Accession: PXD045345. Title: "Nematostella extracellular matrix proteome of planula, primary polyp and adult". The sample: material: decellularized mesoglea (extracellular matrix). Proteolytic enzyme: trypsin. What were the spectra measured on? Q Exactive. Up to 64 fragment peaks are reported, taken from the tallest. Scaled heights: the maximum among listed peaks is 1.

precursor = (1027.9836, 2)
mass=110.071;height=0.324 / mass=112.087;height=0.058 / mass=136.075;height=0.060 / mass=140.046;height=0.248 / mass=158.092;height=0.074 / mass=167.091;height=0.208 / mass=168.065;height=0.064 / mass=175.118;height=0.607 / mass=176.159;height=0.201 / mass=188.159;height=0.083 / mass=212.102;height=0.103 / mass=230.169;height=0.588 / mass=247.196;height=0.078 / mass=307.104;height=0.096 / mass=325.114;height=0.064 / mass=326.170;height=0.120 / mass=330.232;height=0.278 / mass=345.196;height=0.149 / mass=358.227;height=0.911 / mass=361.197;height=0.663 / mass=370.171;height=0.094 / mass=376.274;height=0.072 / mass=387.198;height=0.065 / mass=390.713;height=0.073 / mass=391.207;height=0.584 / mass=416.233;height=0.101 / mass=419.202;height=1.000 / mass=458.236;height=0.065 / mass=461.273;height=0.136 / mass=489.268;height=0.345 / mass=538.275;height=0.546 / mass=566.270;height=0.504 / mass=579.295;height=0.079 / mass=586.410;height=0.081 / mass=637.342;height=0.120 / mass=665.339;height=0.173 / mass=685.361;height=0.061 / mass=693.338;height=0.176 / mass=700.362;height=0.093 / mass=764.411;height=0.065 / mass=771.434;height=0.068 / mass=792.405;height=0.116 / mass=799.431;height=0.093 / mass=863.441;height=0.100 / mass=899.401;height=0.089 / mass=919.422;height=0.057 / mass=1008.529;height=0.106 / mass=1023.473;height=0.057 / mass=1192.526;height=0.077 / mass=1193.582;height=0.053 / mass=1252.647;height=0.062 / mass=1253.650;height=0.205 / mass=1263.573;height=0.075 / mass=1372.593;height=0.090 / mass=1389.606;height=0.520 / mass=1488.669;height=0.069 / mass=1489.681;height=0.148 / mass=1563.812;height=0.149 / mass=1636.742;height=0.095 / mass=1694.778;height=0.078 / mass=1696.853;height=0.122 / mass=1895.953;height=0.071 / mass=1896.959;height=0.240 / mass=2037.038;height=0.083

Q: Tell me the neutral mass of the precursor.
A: 2053.953 Da [(m/z − 1.00728) × 2].

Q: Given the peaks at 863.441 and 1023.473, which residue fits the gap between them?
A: Difference 160.032, in line with cysteine (C) with carbamidomethylation (residue mass 160.031).

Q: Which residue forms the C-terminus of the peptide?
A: Arginine, i.e. R.

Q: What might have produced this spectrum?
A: [+229.1629]-DAYNVAC[+57.0215]LGVTEGDWR (high)

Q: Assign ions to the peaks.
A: 112.09 -> R-NH3 immonium | 136.08 -> Y immonium | 158.09 -> y1-NH3 | 175.12 -> y1 | 230.17 -> tag ion | 345.20 -> b1 | 361.20 -> y2 | 416.23 -> b2 | 579.30 -> b3 | 665.34 -> a4 | 693.34 -> b4 | 764.41 -> a5 | 792.41 -> b5 | 863.44 -> b6 | 919.42 -> y8 | 1023.47 -> b7 | 1192.53 -> y10 | 1193.58 -> b9 | 1263.57 -> y11 | 1694.78 -> b14

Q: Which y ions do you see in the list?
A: y1, y2, y8, y10 and y11.

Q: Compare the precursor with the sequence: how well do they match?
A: The theoretical m/z is 1027.9938, which gives an error of -9.9 ppm.

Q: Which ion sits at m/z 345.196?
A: At m/z 345.196 the ion is b1, which denotes the first residue (D), charge 1+.